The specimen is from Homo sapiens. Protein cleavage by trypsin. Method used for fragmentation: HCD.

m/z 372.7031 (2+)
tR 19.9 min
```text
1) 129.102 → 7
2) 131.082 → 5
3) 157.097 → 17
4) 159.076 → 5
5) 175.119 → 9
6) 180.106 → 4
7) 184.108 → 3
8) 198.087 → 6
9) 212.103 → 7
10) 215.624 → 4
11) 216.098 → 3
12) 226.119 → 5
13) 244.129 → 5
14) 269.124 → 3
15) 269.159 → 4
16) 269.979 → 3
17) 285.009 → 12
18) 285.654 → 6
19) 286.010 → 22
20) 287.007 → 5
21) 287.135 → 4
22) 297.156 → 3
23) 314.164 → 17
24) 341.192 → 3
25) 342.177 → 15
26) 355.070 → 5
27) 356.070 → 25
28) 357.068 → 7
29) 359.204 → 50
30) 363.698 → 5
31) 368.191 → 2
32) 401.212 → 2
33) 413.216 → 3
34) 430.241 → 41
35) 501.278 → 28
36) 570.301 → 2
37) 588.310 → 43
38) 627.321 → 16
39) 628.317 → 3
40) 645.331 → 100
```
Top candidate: VGSAAPSR
Posterior probability: 99%
Modified residues: none; Formula: C30H53N11O11; Calculated monoisotopic mass: 743.3926 Da; Cleavages seen: 6 of 7; From protein: Protein FAM8A1 (FAM8A1, Q9UBU6); Residues: 221-228; Protein's organism: Homo sapiens; Precursor neutral mass: 743.392 Da; Stretches of unproven order: P6-S7
Marked peaks:
```text
1) 129.102 → 7 a2+
2) 131.082 → 5 int(SA-CO)
3) 157.097 → 17 b2+
4) 159.076 → 5 int(SA)
5) 175.119 → 9 y1+
6) 180.106 → 4 n/a
7) 184.108 → 3 n/a
8) 198.087 → 6 int(GSA-H2O)
9) 212.103 → 7 n/a
10) 215.624 → 4 y4++
11) 216.098 → 3 int(GSA)
12) 226.119 → 5 b3-H2O+
13) 244.129 → 5 b3+
14) 269.124 → 3 n/a
15) 269.159 → 4 n/a
16) 269.979 → 3 n/a
17) 285.009 → 12 n/a
18) 285.654 → 6 y6-H2O++
19) 286.010 → 22 n/a
20) 287.007 → 5 n/a
21) 287.135 → 4 int(GSAA)
22) 297.156 → 3 b4-H2O+
23) 314.164 → 17 y7-H2O++
24) 341.192 → 3 y3-H2O+
25) 342.177 → 15 y3-NH3+
26) 355.070 → 5 n/a
27) 356.070 → 25 n/a
28) 357.068 → 7 n/a
29) 359.204 → 50 y3+
30) 363.698 → 5 precursor-H2O++
31) 368.191 → 2 b5-H2O+
32) 401.212 → 2 n/a
33) 413.216 → 3 y4-NH3+
34) 430.241 → 41 y4+
35) 501.278 → 28 y5+
36) 570.301 → 2 y6-H2O+
37) 588.310 → 43 y6+
38) 627.321 → 16 y7-H2O+
39) 628.317 → 3 n/a
40) 645.331 → 100 y7+
```